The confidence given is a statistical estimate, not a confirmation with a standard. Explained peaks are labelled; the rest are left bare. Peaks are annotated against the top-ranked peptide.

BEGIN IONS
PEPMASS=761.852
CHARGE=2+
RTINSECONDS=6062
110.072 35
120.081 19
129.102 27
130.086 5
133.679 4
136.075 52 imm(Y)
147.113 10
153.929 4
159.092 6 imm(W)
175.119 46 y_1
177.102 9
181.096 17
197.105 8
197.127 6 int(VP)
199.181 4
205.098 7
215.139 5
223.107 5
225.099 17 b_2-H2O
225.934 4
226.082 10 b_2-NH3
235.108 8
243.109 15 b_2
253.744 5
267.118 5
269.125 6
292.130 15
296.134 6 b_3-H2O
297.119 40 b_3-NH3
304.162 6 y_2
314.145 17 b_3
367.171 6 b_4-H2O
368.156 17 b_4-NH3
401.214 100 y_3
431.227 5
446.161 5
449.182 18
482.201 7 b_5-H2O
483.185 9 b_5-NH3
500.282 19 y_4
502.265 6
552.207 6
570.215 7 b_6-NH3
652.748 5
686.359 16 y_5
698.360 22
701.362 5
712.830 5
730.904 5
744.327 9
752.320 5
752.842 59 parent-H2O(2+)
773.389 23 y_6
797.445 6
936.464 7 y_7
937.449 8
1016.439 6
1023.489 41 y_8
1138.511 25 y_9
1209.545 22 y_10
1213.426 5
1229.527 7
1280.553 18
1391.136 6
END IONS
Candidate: QNAADSYSWVPER
Reliability: 99%
Other possibilities: none in contention
Modifications: none
Chemical formula: C66H95N19O23
Theoretical neutral mass: 1521.6848 Da
Share of listed intensity explained: 62%
Cleavages seen: 11 of 12
Taxon: Homo sapiens

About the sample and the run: Derived from Homo sapiens. Sample conditions: material: peripheral blood mononuclear cell nuclear extract; treatment: none (nuclear proteome); extract: nuclear extract, FASP digest; method: label-free, SAX fractionation; fraction: SAX pH 6. Which fragmentation method? HCD.